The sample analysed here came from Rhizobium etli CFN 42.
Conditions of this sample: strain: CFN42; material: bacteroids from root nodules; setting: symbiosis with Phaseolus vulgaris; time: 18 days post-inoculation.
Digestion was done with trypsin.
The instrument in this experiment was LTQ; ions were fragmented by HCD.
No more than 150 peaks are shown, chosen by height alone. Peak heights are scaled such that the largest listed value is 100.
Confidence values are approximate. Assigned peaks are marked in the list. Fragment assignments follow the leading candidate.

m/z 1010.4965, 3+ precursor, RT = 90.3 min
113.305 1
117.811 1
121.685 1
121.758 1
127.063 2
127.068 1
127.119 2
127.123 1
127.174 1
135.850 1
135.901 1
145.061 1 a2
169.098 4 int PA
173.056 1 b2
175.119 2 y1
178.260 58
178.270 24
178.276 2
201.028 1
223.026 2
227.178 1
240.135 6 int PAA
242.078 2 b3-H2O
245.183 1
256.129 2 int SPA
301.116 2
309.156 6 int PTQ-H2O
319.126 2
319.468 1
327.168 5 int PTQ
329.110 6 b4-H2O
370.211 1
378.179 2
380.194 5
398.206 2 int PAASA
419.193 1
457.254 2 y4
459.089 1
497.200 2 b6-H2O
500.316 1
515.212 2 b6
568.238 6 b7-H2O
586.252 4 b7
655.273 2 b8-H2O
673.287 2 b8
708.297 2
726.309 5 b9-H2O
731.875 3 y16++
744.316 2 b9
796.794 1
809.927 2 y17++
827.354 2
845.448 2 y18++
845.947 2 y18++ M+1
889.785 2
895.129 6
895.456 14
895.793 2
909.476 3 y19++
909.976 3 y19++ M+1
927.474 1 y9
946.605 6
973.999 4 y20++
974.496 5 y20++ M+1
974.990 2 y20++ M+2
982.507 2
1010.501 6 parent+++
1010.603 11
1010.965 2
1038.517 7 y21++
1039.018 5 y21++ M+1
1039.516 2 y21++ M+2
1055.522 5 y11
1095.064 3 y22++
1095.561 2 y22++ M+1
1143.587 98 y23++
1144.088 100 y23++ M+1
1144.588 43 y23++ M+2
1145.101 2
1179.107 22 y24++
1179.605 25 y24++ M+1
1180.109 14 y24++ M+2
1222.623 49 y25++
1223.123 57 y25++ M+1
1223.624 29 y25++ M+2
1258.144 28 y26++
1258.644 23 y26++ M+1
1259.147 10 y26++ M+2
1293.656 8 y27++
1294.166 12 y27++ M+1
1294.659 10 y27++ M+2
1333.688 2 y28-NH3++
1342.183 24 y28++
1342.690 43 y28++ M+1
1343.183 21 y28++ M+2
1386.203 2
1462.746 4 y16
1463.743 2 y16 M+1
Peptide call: N[Deamidated]GSSPAASAPIEEQARPPAAAGAGSPTQPGQR (prob. 99%)
Mass error: +2.6 ppm
Bonds covered: 18 of 31
Protein match: Hypothetical conserved protein (RHE_CH03022, Q2K5U7)
Position in protein: 101-132
Species: Rhizobium etli
Neutral mass: 3028.468 Da